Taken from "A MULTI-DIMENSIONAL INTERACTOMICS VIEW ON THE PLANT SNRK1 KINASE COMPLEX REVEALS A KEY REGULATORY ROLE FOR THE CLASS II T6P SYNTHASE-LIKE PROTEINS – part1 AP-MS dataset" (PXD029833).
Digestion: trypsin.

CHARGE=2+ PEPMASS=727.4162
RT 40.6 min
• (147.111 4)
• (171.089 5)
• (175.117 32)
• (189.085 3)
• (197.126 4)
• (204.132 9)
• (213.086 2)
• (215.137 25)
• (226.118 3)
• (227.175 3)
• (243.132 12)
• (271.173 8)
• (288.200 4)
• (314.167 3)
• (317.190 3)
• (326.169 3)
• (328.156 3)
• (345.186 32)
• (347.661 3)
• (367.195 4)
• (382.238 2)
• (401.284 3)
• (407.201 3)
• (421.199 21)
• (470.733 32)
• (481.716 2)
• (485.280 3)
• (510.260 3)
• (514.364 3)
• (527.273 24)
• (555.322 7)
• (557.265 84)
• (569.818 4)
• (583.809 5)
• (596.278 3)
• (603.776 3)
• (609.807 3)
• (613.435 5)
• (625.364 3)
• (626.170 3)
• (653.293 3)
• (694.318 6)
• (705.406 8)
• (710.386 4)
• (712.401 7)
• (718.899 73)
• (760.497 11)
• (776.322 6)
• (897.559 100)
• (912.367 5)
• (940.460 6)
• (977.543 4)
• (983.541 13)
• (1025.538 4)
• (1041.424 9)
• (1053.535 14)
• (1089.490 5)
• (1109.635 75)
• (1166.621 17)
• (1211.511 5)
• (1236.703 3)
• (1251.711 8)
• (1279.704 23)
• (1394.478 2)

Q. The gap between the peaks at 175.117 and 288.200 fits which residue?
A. gap=113.083; residue=leucine or isoleucine (L/I); residue mass=113.084

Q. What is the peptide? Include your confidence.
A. STRPDHFVIILR [very high, 99%]

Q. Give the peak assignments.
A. y7 (897.559); b5 (557.265); y9 (1109.635); p-NH3++ (718.899); y1 (175.117); b3 (345.186); b8++ (470.733); b9++ (527.273); b11 (1279.704); b7++ (421.199); b10 (1166.621); b9 (1053.535); y6 (760.497); y2-NH3 (271.173); a11 (1251.711); y9++ (555.322); b6 (694.318); b8 (940.460); y5 (613.435); b10++ (583.809); a9 (1025.538); y2 (288.200); y4 (514.364); a3 (317.190); b2 (189.085); y3 (401.284); internal PDHFV (596.278); b3-NH3 (328.156); internal II (227.175); b6++ (347.661); internal PD (213.086)